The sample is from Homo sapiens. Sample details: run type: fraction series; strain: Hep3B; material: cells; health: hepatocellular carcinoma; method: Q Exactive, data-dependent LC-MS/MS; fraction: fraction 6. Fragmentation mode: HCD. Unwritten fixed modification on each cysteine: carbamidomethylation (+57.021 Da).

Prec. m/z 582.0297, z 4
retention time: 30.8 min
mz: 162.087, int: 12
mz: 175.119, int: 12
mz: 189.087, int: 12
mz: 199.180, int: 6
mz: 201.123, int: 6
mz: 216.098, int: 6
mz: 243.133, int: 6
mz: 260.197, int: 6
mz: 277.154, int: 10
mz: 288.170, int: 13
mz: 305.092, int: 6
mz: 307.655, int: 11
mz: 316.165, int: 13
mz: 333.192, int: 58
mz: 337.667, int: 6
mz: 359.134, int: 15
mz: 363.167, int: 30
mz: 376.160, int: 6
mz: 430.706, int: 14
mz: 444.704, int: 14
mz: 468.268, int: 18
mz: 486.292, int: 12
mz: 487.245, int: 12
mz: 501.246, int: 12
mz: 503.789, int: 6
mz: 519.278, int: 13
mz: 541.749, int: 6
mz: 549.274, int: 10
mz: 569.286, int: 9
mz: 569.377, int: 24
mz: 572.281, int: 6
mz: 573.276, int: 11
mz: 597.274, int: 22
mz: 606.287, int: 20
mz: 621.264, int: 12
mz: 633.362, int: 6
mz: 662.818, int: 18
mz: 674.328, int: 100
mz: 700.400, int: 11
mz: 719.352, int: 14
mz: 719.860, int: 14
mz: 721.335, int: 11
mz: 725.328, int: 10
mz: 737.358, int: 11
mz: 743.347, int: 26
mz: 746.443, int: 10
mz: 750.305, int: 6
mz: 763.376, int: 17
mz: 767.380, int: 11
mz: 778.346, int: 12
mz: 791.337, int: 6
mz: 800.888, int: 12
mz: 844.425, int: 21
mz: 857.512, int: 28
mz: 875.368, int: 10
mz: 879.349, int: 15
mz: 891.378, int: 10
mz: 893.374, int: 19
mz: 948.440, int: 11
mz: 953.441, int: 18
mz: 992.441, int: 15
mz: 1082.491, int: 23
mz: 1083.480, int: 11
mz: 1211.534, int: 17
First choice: PGFTGHQYLLEEGEYRDWK
Probability correct: 0.99
Alternatives: -
Theoretical neutral mass: 2324.0862 Da | Precursor mass error: +1.5 ppm | Share of listed intensity explained: 38% | Cleavages seen: 10 of 18 | Protein: Beta/gamma crystallin domain-containing protein 1 (CRYBG1, Q9Y4K1) | Order not shown by the fragments: G2-H6, G13-E14, Y15-D17, W18-K19
Peak assignments: y2 = 333.192 | b7^2 = 363.167 | y18^3 = 743.347 | y8 = 1082.491 | b6 = 597.274 | y10^2 = 662.818 | y7 = 953.441 | y9 = 1211.534 | y11^2+i = 719.860 | b8^2 = 444.704 | y11^2 = 719.352 | y2-NH3 = 316.165 | int YLLE = 519.278 | b9^2 = 501.246 | y12^2 = 800.888 | y5 = 767.380 | b10-NH3^2 = 549.274 | b7 = 725.328 | a6 = 569.286 | y3-NH3^2 = 216.098 | y8^2 = 541.749